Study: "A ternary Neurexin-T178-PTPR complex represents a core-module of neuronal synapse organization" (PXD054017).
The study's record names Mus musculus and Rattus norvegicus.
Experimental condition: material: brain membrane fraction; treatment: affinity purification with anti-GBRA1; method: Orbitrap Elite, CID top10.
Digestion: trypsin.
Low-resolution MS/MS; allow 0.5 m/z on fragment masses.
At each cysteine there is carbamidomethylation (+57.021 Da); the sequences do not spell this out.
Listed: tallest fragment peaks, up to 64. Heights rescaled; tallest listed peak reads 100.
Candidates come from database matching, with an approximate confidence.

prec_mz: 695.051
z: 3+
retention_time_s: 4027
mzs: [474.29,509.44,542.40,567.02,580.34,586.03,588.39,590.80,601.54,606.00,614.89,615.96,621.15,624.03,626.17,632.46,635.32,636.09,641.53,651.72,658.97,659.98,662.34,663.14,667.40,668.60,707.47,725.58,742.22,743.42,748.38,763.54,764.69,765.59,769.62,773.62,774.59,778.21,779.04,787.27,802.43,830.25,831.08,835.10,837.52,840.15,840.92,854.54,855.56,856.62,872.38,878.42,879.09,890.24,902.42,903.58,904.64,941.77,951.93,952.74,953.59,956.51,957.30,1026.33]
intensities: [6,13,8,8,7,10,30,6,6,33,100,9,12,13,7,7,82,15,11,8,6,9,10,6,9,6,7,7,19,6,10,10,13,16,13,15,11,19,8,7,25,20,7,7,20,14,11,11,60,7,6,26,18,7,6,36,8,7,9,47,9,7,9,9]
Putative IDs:
1. ASQLKITIPDLTDVNAIDR, 99%
PTMs: none; Molecular formula: C90H155N25O31; Cleavages seen: 6 of 18; Precursor neutral mass: 2082.131 Da; Residues the ladder does not order: A1-I8, D10-L11, D13-V14, A16-R19
Fragment annotation: y4 = 474.29; y5 = 588.39; y7 = 802.43; y8 = 903.58; y11²⁺ = 614.89; b8 = 855.56; b9 = 952.74; b11²⁺ = 590.80; b14²⁺ = 748.38; y11-H2O²⁺ = 606.00; b8-H2O = 837.52; b6 or b12²⁺ = 641.53; b8 iso1 = 856.62; y8 iso1 = 904.64; b9 iso1 = 953.59